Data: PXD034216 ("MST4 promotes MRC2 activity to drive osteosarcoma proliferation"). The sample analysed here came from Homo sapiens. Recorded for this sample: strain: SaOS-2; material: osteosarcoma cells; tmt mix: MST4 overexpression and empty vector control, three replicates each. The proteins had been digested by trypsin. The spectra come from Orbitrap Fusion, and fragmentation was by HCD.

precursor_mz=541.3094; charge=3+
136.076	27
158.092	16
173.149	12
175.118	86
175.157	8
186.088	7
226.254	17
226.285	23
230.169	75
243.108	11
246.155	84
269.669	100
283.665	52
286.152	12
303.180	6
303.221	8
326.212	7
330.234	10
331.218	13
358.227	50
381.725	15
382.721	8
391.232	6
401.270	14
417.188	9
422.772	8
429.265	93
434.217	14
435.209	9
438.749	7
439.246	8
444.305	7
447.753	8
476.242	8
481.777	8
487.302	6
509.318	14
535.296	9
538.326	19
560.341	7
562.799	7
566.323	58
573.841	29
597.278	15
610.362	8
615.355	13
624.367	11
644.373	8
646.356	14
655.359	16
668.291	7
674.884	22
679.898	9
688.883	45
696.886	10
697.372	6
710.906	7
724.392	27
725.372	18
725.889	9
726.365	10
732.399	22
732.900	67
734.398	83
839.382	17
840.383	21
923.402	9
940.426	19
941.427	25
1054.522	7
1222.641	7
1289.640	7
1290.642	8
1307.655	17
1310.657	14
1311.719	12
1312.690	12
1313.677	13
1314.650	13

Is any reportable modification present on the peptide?
Yes, it has a TMT 6/10/11-plex tag on the N-terminus and a TMT 6/10/11-plex tag on K5.

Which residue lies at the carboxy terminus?
The residue is arginine (R).

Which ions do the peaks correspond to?
175.118 y1 | 246.155 y2 | 476.242 y4 | 481.777 y6^2 | 646.356 y9^2 | 331.218 b1 | 444.305 b2 | 509.318 b5^2 | 573.841 b6^2 | 624.367 b7^2 | 688.883 b8^2 | 724.392 b9^2 | 158.092 y1-NH3 | 615.355 b7-H2O^2 | 303.221 a1 | 535.296 precursor-H2O^3 | 230.169 tag ion

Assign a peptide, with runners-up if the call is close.
- [+229.1629]-TLSEK[+229.1629]ETEAR (confidence 99%)

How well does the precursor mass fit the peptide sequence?
The computed m/z is 541.3102; the error is therefore -1.5 ppm.